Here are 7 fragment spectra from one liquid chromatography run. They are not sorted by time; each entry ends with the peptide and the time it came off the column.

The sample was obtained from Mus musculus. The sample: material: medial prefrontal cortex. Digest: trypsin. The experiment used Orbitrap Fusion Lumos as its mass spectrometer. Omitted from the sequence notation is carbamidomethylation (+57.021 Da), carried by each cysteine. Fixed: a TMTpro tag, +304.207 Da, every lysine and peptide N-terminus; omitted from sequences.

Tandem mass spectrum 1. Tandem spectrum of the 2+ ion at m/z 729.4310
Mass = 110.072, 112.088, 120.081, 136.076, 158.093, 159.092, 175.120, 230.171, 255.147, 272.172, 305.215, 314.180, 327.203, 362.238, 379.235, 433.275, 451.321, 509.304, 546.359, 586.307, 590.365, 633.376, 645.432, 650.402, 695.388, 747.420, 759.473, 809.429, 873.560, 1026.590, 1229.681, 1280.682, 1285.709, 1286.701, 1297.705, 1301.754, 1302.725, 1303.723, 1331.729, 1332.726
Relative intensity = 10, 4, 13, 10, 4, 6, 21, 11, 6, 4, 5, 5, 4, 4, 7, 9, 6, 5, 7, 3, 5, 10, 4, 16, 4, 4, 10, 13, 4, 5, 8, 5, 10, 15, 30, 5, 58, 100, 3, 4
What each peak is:
y1 +R 175.12
y4 +YFT 586.31
b1 +Q 433.28
b2 +L 546.36
b3 +V 645.43
b4 +N 759.47
y1-NH3 158.09
Imm-R-NH3 112.09
Imm-F 120.08
Imm-Y 136.08
cleaved tag 305.22
Rank 1: QLVNIYFTR (99%)
tR = 45.5 min

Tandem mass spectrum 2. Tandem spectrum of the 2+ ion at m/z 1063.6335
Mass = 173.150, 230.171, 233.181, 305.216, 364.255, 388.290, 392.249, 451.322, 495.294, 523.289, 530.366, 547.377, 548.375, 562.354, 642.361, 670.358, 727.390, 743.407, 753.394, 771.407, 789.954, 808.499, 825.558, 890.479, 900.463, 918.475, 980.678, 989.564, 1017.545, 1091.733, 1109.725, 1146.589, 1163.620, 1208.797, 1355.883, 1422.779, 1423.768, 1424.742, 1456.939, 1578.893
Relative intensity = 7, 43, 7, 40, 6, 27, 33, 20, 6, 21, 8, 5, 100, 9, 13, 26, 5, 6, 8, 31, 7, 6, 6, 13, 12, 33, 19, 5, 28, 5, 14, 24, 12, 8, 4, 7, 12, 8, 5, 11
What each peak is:
y1 +K 451.32
y2 +P 548.38
y3 +K 980.68
y4 +E 1109.73
y5 +V 1208.80
b1 +S 392.25
b2 +M 523.29
b3 +F 670.36
b4 +T 771.41
b5 +F 918.48
b6 +V 1017.55
b7 +E 1146.59
b8 +K 1578.89
b8^2 789.95
y2-H2O 530.37
b4-H2O 753.39
b5-H2O 900.46
a1 364.26
a2 495.29
a3 642.36
a4 743.41
a5 890.48
internal EK 562.35
cleaved tag 305.22
Rank 1: SMFTFVEKPK (99%)
tR = 43.1 min

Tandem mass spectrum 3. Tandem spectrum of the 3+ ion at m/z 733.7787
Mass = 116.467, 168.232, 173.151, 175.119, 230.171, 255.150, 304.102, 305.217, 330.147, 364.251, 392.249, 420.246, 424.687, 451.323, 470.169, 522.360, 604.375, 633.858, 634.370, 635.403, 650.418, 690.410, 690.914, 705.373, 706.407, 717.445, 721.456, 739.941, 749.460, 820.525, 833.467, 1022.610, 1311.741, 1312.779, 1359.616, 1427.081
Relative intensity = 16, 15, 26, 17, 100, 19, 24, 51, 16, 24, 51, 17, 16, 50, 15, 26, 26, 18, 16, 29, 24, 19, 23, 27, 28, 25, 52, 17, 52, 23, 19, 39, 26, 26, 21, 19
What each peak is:
y1 +K 451.32
y2 +A 522.36
y3 +Q 650.42
y4 +A 721.46
y5 +V 820.53
b1 +S 392.25
b4 +PTD 705.37
b6^2 +KE 633.86
b7^2 +L 690.41
b8^2 +V 739.94
a1 364.25
cleaved tag 305.22
b7^2 M+1 690.91
Rank 1: SPTDKELVAQAK (99%)
tR = 29.8 min

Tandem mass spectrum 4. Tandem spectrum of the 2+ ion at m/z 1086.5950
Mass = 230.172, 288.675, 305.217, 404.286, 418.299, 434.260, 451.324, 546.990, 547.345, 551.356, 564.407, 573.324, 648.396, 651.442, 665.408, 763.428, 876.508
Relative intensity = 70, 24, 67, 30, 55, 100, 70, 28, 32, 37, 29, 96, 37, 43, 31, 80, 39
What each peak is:
y1 +K 451.32
y2 +L 564.41
y3 +S 651.44
b1 +E 434.26
b2 +I 547.35
b3 +T 648.40
b4 +D 763.43
b5 +L 876.51
cleaved tag 305.22
Rank 1: EITDLCNELESLK (99%)
tR = 56.7 min

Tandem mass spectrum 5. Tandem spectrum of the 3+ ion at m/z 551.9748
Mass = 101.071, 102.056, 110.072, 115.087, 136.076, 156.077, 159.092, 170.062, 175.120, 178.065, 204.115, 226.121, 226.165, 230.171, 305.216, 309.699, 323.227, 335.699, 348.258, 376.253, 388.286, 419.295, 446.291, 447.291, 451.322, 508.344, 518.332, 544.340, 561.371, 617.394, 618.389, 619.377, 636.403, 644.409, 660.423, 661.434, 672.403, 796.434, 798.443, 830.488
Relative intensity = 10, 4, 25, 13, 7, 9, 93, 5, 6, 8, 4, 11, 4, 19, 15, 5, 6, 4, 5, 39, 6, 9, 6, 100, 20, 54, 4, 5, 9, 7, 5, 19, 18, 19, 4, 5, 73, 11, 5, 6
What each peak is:
y1 +K 451.32
y1^2 226.17
y2 +G 508.34
y3 +Q 636.40
y4 +C 796.43
b1 +A 376.25
b2 +A 447.29
b3 +P 544.34
b4 +Q 672.40
y3-H2O 618.39
y3-NH3 619.38
a1 348.26
a2 419.30
a4 644.41
internal PQ 226.12
Imm-Q 101.07
Imm-W 159.09
cleaved tag 305.22
Rank 1: AAPQWCQGK (99%)
tR = 30.3 min

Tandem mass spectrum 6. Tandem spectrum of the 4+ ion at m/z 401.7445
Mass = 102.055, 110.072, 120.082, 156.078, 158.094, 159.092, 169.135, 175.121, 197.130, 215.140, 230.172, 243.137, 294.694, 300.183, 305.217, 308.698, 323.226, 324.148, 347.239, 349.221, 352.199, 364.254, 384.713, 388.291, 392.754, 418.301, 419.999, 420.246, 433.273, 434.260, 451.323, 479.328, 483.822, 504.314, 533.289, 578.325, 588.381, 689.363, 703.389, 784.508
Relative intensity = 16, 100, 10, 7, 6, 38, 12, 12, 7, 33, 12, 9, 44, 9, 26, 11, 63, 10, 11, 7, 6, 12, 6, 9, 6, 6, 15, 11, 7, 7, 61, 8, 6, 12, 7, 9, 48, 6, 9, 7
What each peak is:
y1 +K 451.32
y2 +H 588.38
y2^2 294.69
y4 +PV 784.51
y4^2 392.75
b1 +L 418.30
internal PV-CO 169.14
internal PV 197.13
Imm-E 102.06
Imm-H 110.07
Imm-W 159.09
cleaved tag 305.22
Rank 1: LEWSPVHK (95%)
tR = 27.8 min

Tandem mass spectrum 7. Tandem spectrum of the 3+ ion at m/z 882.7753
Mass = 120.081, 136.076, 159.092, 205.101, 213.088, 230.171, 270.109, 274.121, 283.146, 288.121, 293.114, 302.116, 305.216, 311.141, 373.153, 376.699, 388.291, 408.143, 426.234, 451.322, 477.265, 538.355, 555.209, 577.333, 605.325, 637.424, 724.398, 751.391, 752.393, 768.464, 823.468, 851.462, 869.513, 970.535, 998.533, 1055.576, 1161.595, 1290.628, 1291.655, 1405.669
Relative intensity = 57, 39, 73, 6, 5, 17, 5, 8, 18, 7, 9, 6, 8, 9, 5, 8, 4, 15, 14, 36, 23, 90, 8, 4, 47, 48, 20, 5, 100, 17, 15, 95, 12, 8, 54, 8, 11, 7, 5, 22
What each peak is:
y1 +K 451.32
y2 +S 538.36
y3 +V 637.42
y4 +M 768.46
y5 +T 869.51
y7 +GE 1055.58
b2 +GD 477.27
b3 +Q 605.33
b4 +F 752.39
b5 +V 851.46
b6 +F 998.53
b7 +Y 1161.60
b8 +E 1290.63
b9 +D 1405.67
a3 577.33
a4 724.40
a5 823.47
a6 970.54
internal GET-H2O 270.11
internal DW-CO 274.12
internal FY-CO 283.15
internal GET 288.12
internal YE 293.11
internal DW 302.12
internal FY 311.14
internal WGE 373.15
internal YED 408.14
internal FYED 555.21
Imm-F 120.08
Imm-Y 136.08
Imm-W 159.09
cleaved tag 305.22
Rank 1: GDQFVFYEDWGETMVSK (99%)
tR = 57.7 min